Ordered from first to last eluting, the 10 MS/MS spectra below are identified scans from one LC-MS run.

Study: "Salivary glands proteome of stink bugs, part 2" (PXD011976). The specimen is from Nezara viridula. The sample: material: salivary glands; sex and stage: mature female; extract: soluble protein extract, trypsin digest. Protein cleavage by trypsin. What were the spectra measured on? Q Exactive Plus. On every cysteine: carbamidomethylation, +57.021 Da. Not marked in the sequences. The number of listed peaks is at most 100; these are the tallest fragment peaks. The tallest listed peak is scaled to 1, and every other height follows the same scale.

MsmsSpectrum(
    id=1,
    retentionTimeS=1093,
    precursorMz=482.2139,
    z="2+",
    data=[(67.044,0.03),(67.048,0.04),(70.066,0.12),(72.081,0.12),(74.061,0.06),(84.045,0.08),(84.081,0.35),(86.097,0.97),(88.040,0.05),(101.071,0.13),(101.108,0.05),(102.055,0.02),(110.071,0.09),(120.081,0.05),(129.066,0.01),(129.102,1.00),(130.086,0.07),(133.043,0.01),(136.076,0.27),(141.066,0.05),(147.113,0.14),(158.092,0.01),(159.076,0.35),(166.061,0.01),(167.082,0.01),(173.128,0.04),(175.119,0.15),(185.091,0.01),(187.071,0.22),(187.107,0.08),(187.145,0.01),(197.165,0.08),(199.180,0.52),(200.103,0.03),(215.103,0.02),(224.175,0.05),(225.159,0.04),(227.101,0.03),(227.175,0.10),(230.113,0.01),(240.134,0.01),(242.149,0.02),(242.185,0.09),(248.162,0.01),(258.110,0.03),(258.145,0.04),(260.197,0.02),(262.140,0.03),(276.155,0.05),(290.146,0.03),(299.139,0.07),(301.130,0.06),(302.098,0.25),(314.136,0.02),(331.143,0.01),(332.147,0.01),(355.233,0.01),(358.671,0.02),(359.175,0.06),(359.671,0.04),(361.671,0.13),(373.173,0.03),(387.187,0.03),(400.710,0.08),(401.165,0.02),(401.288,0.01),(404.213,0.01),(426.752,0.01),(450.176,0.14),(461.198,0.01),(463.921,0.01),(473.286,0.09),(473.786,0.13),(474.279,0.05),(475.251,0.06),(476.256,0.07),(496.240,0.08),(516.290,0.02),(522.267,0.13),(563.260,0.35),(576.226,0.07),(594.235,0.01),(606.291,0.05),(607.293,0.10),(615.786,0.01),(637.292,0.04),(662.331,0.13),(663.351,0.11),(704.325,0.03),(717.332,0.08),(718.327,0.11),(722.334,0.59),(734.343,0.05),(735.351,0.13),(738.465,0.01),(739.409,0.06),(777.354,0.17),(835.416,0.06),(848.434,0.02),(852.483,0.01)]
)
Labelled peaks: 72.081 immonium V; 86.097 immonium L/I; 88.040 a1; 133.043 immonium C(cam); 158.092 y1-NH3; 159.076 a2; 175.119 y1; 187.071 b2; 290.146 y2; 302.098 b3; 373.173 a4; 401.165 b4; 450.176 y3; 496.240 b5-H2O; 563.260 y4; 662.331 y5; 777.354 y6
Interpretation: DADVLCDR
Confidence: 0.99
Chemical formula: C37H62N12O16S | Precursor error: +0.5 ppm | Bond coverage: 6 of 7 | Source protein: J domain-containing protein (NEZAVI_LOCUS12005, A0A9P0HIW6)

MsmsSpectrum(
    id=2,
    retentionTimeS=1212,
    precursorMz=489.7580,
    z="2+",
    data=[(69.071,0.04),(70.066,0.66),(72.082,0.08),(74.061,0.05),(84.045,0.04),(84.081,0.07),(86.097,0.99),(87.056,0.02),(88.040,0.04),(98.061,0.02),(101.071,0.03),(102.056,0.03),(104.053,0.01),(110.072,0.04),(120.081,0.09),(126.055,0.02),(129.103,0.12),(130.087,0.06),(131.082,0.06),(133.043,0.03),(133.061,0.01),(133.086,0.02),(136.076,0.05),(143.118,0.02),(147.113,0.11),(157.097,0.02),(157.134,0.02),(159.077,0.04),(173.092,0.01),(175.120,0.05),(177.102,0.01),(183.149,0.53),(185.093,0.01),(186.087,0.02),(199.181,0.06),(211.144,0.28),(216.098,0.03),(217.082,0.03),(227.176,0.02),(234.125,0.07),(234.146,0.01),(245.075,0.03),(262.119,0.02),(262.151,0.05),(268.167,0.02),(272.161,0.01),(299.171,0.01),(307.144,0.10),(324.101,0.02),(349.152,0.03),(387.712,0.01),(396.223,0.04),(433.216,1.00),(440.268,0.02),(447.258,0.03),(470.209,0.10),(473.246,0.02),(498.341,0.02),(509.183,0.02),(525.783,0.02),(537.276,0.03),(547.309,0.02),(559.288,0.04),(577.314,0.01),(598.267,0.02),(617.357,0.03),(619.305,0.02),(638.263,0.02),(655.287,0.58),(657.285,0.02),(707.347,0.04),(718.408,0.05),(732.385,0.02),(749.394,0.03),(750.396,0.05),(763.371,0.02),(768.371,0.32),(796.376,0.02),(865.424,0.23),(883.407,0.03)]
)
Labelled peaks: 70.066 immonium P; 84.045 immonium Q-NH3; 84.081 immonium K-NH3; 86.097 immonium L/I; 101.071 immonium Q; 129.103 y1-H2O; 130.087 y1-NH3; 133.043 immonium C(cam); 136.076 immonium Y; 147.113 y1; 183.149 a2; 186.087 int(GQ); 211.144 b2; 268.167 int(PIG); 299.171 int(IGQ); 307.144 y2; 324.101 int(YC); 349.152 int(GQY); 396.223 int(PIGQ); 433.216 y7 2+; 470.209 y3; 509.183 int(GQYC); 559.288 int(PIGQY); 598.267 y4; 638.263 y5-NH3; 655.287 y5; 768.371 y6; 865.424 y7
Interpretation: IPIGQYCK
Confidence: 0.99
Chemical formula: C44H71N11O12S | Precursor error: +1.0 ppm | Bond coverage: 7 of 7 | Source protein: Beta-mannosidase (NEZAVI_LOCUS14676, A0A9P0HRG0)

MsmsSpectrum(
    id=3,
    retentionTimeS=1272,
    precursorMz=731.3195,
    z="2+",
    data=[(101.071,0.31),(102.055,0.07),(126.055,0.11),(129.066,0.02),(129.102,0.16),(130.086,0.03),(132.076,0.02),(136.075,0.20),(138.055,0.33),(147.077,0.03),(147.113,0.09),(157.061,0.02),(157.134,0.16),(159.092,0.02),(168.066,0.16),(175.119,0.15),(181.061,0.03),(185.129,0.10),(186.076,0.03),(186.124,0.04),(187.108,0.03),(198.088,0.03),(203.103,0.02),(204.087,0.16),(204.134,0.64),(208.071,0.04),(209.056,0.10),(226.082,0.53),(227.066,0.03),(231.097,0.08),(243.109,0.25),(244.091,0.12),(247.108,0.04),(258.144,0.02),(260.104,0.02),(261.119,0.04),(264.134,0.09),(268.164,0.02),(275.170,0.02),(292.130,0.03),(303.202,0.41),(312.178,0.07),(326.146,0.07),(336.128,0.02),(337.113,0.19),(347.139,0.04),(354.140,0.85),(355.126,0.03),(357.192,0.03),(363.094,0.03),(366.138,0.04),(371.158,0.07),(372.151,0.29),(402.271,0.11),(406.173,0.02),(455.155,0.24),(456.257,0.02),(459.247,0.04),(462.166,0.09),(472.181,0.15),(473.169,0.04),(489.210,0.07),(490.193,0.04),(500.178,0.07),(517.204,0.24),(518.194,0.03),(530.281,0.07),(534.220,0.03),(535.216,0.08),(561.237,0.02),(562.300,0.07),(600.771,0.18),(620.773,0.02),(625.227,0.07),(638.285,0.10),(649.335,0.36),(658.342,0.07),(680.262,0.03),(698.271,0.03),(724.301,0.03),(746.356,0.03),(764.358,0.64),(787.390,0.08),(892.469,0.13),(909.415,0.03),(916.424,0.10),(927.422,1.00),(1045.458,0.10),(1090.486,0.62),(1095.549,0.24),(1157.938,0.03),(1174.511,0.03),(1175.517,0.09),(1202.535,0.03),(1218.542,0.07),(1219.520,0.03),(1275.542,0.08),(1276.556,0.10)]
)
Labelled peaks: 101.071 immonium Q; 102.055 a1; 129.102 y1-H2O; 130.086 y1-NH3; 136.075 immonium Y; 147.113 y1; 186.124 y2-H2O; 187.108 y2-NH3; 204.134 y2; 226.082 b2-H2O; 227.066 b2-NH3; 243.109 int(NQ); 244.091 b2; 260.104 int(CV); 264.134 int(QY-CO); 292.130 int(QY); 303.202 y3; 347.139 int(SCV); 354.140 b3-H2O; 355.126 b3-NH3; 363.094 int(DSC); 372.151 b3; 402.271 y4; 406.173 int(NQY); 462.166 int(DSCV); 517.204 b4-H2O; 535.216 b4; 562.300 y5; 600.771 y10-H2O 2+; 649.335 y6; 680.262 b5-H2O; 698.271 b5; 746.356 y7-H2O; 764.358 y7; 909.415 y8-H2O; 927.422 y8; 1090.486 y9; 1218.542 y10
Interpretation: ENQYYDSCVVGK
Confidence: 0.99
Chemical formula: C62H92N16O23S | Precursor error: +0.2 ppm | Bond coverage: 10 of 11 | Source protein: Clathrin heavy chain (NEZAVI_LOCUS4860, A0A9P0EG13)

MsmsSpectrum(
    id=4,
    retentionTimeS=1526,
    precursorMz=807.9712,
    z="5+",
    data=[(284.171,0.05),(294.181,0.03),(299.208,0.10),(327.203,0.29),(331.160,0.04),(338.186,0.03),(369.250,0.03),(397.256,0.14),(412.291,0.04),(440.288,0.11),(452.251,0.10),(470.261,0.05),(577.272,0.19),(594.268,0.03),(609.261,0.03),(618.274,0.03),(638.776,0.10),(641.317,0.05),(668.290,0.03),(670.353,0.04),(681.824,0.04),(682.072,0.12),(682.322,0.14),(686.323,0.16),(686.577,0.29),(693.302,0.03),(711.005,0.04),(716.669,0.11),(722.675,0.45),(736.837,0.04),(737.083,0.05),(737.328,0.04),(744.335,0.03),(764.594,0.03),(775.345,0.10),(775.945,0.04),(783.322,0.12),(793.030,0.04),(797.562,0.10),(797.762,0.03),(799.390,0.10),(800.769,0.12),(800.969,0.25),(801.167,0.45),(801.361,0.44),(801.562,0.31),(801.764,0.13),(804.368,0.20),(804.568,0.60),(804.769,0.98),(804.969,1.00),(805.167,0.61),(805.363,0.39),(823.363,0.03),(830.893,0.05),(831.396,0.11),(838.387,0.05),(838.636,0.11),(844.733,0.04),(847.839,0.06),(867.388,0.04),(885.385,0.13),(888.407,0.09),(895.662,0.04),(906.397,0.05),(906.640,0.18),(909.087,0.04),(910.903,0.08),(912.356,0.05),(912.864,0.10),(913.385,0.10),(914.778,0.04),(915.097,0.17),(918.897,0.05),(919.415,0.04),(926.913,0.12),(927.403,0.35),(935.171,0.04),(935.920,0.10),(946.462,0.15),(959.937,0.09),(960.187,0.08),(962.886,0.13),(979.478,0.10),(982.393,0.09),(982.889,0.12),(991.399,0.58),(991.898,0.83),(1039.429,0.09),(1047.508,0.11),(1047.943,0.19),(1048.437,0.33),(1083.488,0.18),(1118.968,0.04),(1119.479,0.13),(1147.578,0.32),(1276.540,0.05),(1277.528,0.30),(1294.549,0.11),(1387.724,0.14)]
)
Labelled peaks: 284.171 y2; 397.256 y3; 577.272 int(PNHID); 638.776 b11-H2O 2+; 641.317 y11 2+; 668.290 b6-H2O; 670.353 y6; 722.675 y19 3+; 744.335 b13-H2O 2+; 799.390 y7; 804.368 prec-H2O 5+; 804.568 prec-NH3 5+; 804.769 prec-NH3 5+ isotope; 804.969 prec-NH3 5+ 2nd isotope; 805.167 prec-NH3 5+ 3rd isotope; 805.363 b7-H2O; 823.363 b7; 830.893 y14 2+; 838.387 b22 3+; 888.407 y15 2+; 914.778 y24 3+; 926.913 b16-H2O 2+; 927.403 b16-NH3 2+; 935.920 b16 2+; 946.462 y8; 1047.508 y9; 1048.437 b9-H2O; 1083.488 y19 2+; 1276.540 b11-H2O; 1277.528 b11-NH3; 1294.549 b11
Interpretation: QAEELDHNEIDPNHIDPGHVDHQNPHTFESADLHK
Confidence: 0.90
Chemical formula: C172H251N53O61 | Precursor error: +0.7 ppm | Bond coverage: 13 of 34 | Source protein: EF-hand domain-containing protein (NEZAVI_LOCUS2724, A0A9P0EBB8)

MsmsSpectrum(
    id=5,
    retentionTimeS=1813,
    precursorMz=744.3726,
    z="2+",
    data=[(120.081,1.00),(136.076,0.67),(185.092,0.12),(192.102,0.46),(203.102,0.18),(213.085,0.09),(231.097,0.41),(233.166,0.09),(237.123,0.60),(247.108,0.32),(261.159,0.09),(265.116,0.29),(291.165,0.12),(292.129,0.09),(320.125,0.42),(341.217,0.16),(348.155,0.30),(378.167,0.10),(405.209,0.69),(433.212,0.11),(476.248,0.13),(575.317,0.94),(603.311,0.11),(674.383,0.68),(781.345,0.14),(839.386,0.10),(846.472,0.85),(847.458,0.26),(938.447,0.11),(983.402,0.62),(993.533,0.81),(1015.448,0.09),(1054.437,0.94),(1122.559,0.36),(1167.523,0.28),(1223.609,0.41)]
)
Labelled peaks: 120.081 immonium F; 136.076 immonium Y; 185.092 int(TT-H2O); 203.102 int(TT); 213.085 int(TE-H2O); 231.097 int(TE); 237.123 a2; 247.108 b2-H2O; 265.116 b2; 291.165 y3; 341.217 int(AVGI); 348.155 b3-H2O; 378.167 int(TEF); 405.209 y4; 575.317 y6; 603.311 y12-H2O 2+; 674.383 y7; 846.472 y9; 993.533 y10; 1122.559 y11; 1223.609 y12
Interpretation: YTTEFTAVGINSGK
Confidence: 0.99
Chemical formula: C66H102N16O23 | Precursor error: +0.2 ppm | Bond coverage: 8 of 13 | Source protein: Cysteine proteinase CG12163 (NEZAVI_LOCUS409, A0A9P0DVW3)

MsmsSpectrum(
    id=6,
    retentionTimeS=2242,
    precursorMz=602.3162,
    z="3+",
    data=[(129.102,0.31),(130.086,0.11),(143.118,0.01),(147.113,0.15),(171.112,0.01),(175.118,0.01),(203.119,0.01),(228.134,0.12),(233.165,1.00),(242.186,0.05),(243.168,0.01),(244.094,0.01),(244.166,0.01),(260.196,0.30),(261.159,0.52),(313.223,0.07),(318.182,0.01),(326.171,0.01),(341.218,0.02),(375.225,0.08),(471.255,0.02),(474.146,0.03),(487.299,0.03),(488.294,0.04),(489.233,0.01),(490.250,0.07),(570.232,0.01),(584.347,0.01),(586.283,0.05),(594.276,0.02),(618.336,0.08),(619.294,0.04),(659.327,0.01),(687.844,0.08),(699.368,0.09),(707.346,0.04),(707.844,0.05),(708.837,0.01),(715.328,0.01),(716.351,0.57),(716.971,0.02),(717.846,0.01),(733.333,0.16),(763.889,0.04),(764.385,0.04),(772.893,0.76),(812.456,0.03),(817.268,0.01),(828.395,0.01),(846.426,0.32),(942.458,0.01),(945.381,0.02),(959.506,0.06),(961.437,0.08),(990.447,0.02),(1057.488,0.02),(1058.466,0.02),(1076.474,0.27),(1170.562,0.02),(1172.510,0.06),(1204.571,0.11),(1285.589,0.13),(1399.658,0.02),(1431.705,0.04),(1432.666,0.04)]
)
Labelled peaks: 129.102 y1-H2O; 130.086 y1-NH3; 143.118 int(IG-CO); 147.113 y1; 171.112 int(IG); 228.134 int(IN); 233.165 a2; 242.186 y2-H2O; 243.168 y2-NH3; 244.094 int(NE); 260.196 y2; 261.159 b2; 318.182 int(FIG); 341.218 int(IGGL); 375.225 y3; 471.255 b9-H2O 2+; 474.146 int(NEDD); 488.294 b5; 490.250 y4; 594.276 y10-NH3 2+; 619.294 y5; 659.327 y11 2+; 687.844 y12 2+; 707.346 b13-NH3 2+; 707.844 y13-NH3 2+; 715.328 y6-H2O; 716.351 y13 2+; 733.333 y6; 763.889 y14-H2O 2+; 764.385 b14-H2O 2+; 772.893 y14 2+; 828.395 y7-H2O; 846.426 y7; 959.506 b9; 961.437 y8; 1058.466 y9-H2O; 1076.474 y9; 1204.571 y10; 1431.705 y13
Interpretation: IFIGGLKDDINEDDLK
Confidence: 0.99
Chemical formula: C80H129N19O28 | Precursor error: +0.7 ppm | Bond coverage: 14 of 15 | Source protein: RRM domain-containing protein (NEZAVI_LOCUS13543, A0A9P0HP84)

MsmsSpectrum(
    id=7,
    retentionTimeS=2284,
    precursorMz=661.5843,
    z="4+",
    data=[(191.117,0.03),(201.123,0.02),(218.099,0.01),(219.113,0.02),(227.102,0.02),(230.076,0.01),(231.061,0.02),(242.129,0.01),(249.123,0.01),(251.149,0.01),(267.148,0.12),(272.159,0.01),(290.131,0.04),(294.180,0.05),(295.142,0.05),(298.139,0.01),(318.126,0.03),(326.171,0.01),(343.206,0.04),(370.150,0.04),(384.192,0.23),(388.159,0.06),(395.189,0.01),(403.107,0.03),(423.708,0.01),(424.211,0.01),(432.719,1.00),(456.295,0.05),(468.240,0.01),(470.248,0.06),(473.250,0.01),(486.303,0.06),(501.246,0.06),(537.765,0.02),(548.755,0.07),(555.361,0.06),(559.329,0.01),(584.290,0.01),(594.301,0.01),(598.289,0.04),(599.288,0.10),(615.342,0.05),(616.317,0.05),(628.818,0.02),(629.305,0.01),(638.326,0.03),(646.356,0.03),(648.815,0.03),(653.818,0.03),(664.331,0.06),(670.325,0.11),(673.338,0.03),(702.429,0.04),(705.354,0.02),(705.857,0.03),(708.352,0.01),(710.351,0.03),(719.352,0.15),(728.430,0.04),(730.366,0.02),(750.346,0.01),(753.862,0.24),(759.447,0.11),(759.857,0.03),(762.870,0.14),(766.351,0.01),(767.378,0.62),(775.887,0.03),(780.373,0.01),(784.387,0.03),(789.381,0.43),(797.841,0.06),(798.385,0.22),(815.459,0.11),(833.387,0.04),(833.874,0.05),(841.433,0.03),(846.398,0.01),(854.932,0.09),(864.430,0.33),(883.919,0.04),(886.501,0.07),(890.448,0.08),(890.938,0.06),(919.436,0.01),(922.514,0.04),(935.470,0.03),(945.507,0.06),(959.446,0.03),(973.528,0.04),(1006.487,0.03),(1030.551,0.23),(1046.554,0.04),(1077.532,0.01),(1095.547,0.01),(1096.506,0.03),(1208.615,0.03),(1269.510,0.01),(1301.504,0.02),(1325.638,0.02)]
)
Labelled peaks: 201.123 int(LS); 251.149 int(HL); 272.159 int(ISA); 298.139 int(PAE); 370.150 b3-H2O; 384.192 y7 2+; 388.159 b3; 395.189 int(PPAE); 423.708 y8-H2O 2+; 432.719 y8 2+; 468.240 y9 2+; 470.248 y4; 473.250 a4; 501.246 b4; 548.755 b9 2+; 598.289 b10 2+; 599.288 y5; 670.325 y6; 710.351 b12-H2O 2+; 719.352 b12 2+; 750.346 y7-NH3; 753.862 b13-H2O 2+; 762.870 b13 2+; 767.378 y7; 789.381 b14-H2O 2+; 798.385 b14 2+; 854.932 b15 2+; 864.430 y8; 890.448 b16 2+; 935.470 y9; 959.446 b8; 1096.506 b9
Interpretation: YSHLSEELHVEISALAPPAESHAR
Confidence: 0.99
Chemical formula: C116H179N33O38 | Precursor error: -0.3 ppm | Bond coverage: 14 of 23 | Source protein: K Homology domain-containing protein (NEZAVI_LOCUS3005, A0A9P0GZQ5)
Likely interfering peptide: GAFTGEISPAMLK/2 at m/z 661.35, with 559.329 y5; 646.356 y6; 945.507 y9; 1046.554 y10

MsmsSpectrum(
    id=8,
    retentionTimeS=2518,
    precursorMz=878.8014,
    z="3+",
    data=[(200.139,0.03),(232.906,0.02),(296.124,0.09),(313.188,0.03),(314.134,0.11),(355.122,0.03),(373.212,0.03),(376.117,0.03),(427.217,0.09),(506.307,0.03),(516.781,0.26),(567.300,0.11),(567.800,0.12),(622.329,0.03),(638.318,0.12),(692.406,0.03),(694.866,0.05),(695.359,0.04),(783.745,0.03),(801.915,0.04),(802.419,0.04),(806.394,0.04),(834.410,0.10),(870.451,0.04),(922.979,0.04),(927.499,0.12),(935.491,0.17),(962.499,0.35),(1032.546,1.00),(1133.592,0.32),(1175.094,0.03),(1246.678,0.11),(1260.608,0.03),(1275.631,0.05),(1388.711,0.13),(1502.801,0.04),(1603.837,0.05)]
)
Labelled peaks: 296.124 int(PSE-H2O); 314.134 int(PSE); 427.217 int(PSEL); 506.307 y4; 516.781 y10 2+; 567.300 y11 2+; 567.800 y11 2+ isotope; 622.329 b6; 638.318 b13 2+; 692.406 y6; 694.866 b14 2+; 870.451 b18-NH3 2+; 935.491 y9; 962.499 b10; 1032.546 y10; 1133.592 y11; 1246.678 y12; 1275.631 b13; 1388.711 b14
Interpretation: KPPNNAPSGVPSELITPGGESVFIAR
Confidence: 0.90
Chemical formula: C117H188N32O37 | Precursor error: +0.4 ppm | Bond coverage: 9 of 25 | Source protein: U6 small nuclear RNA (adenine-(43)-N(6))-methyltransferase (NEZAVI_LOCUS8217, A0A9P0MMP4)

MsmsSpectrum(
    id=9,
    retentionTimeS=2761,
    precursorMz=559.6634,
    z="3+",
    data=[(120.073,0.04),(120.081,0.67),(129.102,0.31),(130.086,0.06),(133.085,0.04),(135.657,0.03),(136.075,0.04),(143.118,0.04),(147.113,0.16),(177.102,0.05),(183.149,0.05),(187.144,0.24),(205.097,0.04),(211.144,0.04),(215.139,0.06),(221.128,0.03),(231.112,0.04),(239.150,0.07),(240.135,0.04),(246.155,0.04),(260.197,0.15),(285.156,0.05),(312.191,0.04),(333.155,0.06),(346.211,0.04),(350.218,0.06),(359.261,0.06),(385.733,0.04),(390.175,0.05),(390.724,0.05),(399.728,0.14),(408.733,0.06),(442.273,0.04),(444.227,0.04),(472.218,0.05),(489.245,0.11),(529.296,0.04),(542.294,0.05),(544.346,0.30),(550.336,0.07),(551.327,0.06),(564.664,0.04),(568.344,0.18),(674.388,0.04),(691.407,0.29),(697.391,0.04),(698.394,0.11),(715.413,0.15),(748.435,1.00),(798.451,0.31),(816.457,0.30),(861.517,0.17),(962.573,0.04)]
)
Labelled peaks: 120.081 b2-H2O 2+; 129.102 y1-H2O; 130.086 y1-NH3; 147.113 y1; 177.102 int(GF-CO); 183.149 int(PL-CO); 187.144 int(LT-CO); 205.097 int(GF); 211.144 int(PL); 215.139 int(LT); 239.150 b2-H2O; 240.135 b2-NH3; 260.197 y2; 285.156 int(GQV); 312.191 int(PLT); 333.155 int(FGQ); 346.211 y6 2+; 359.261 y3; 390.175 int(GFGQ); 399.728 b7-H2O 2+; 408.733 b7 2+; 544.346 y5; 550.336 b5-H2O; 568.344 b5; 674.388 y6-NH3; 691.407 y6; 698.394 b6-NH3; 715.413 b6; 748.435 y7; 798.451 b7-H2O; 816.457 b7; 861.517 y8; 962.573 y9
Interpretation: KQPLTFTLGFGQVIK
Confidence: 0.99
Chemical formula: C80H129N19O20 | Precursor error: +1.3 ppm | Bond coverage: 9 of 14 | Source protein: peptidylprolyl isomerase (NEZAVI_LOCUS2986, A0A9P0H208)

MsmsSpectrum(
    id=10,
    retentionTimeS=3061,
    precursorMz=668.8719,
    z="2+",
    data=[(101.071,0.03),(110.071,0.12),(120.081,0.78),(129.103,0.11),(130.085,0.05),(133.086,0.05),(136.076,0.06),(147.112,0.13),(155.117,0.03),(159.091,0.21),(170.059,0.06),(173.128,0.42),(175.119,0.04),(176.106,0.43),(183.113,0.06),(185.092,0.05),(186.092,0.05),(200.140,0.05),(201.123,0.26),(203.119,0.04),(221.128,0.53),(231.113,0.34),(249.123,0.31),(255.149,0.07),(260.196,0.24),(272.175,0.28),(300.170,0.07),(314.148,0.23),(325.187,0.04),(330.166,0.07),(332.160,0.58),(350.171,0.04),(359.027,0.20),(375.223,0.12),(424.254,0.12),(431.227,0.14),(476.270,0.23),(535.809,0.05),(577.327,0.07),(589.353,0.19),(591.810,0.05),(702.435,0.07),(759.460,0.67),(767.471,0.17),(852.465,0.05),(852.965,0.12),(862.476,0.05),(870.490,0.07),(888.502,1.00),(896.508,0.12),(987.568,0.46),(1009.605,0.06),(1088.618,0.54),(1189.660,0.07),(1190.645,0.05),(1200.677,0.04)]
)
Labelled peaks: 120.081 immonium F; 129.103 y1-H2O; 130.085 y1-NH3; 147.112 y1; 173.128 int(TV-CO); 183.113 int(TV-H2O); 201.123 int(TV); 221.128 a2; 231.113 b2-H2O; 249.123 b2; 260.196 y2; 330.166 int(TVE); 332.160 b3-H2O; 350.171 b3; 375.223 y3; 431.227 b4-H2O; 476.270 y4; 535.809 y10-H2O 2+; 589.353 y5; 702.435 y6; 759.460 y7; 870.490 y8-H2O; 888.502 y8; 987.568 y9; 1088.618 y10; 1189.660 y11
Interpretation: FTTVEGLLTDLK
Confidence: 0.99
Chemical formula: C61H101N13O20 | Precursor error: +0.5 ppm | Bond coverage: 11 of 11 | Source protein: Zinc finger protein ZPR1 (NEZAVI_LOCUS15646, A0A9P0HS62)